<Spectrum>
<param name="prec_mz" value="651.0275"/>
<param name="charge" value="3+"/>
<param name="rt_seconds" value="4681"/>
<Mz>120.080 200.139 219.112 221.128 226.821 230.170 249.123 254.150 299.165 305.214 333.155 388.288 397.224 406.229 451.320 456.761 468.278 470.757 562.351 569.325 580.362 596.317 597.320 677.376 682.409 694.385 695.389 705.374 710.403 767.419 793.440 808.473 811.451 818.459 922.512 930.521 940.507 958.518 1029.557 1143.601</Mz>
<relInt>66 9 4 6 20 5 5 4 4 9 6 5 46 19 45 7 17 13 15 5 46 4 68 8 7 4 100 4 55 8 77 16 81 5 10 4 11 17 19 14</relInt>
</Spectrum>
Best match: [TMTpro]-YEITFANIDEK[TMTpro], probability 99%
Precursor error: +0.6 ppm; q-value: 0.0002; Species: Bdellovibrio bacteriovorus
Peaks accounted for:
* 120.080 = immonium F
* 219.112 = FA internal
* 221.128 = TF-CO internal
* 249.123 = TF internal
* 305.214 = intact tag
* 333.155 = FAN internal
* 451.320 = y_1
* 468.278 = b_1
* 562.351 = y_2-H2O
* 569.325 = a_2
* 580.362 = y_2
* 597.320 = b_2
* 677.376 = y_3-H2O
* 682.409 = a_3
* 695.389 = y_3
* 710.403 = b_3
* 793.440 = b_4-H2O
* 808.473 = y_4
* 811.451 = b_4
* 922.512 = y_5
* 930.521 = a_5
* 940.507 = b_5-H2O
* 958.518 = b_5
* 1029.557 = b_6
* 1143.601 = b_7

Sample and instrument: The material is from Bdellovibrio bacteriovorus HD100. Sample details: strain: HD100 and K-12 MG1655; material: cell pellet; genotype: wild type; medium: Ca/HEPES buffer. The sample was digested using trypsin. Spectra were acquired on Orbitrap Fusion Lumos.